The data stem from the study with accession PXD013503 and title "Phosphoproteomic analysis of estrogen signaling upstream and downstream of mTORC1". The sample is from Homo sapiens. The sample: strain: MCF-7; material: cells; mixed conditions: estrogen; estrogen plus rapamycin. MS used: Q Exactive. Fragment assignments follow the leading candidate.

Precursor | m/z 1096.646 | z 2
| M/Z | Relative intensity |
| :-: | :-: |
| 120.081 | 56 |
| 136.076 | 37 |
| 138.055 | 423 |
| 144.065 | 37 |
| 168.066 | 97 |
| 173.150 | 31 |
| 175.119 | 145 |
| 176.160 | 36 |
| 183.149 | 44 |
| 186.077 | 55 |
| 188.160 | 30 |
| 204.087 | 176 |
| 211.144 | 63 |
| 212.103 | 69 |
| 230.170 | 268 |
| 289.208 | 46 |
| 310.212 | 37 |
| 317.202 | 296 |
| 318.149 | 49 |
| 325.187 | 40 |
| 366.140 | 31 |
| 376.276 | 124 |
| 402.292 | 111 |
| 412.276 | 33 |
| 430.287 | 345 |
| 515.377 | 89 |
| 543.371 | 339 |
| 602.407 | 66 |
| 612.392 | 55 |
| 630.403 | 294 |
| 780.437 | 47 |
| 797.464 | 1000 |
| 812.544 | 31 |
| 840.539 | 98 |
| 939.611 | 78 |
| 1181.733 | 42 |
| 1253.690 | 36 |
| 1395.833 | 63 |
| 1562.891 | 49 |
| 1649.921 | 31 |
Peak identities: y1 (175.119), int. PL-CO (183.149), int. PL (211.144), int. PN (212.103), tag ion (230.170), a1 (289.208), int. PLV (310.212), b1 (317.202), int. PNI (325.187), a2 (402.292), b2-H2O (412.276), b2 (430.287), a3 (515.377), b3 (543.371), a4 (602.407), b4-H2O (612.392), b4 (630.403), y7-NH3 (780.437), y7 (797.464), a6 (812.544), b6 (840.539), b7 (939.611), b9 (1181.733), y11 (1253.690), b11 (1395.833), y14 (1562.891), y15 (1649.921)
Proposed sequence: (tmt)-SLLSPLVLEVDPNIQAVR
Posterior probability: 99%
Calculated monoisotopic mass: 2191.2779 Da; Bonds covered: 9 of 17; Protein: Keratin, type II cytoskeletal 8 (KRT8, P05787); Position in protein: 71-88; Organism: Homo sapiens; Order not fixed by the main ion series: P5-L6, L8-E9, V10-D11, P12-V17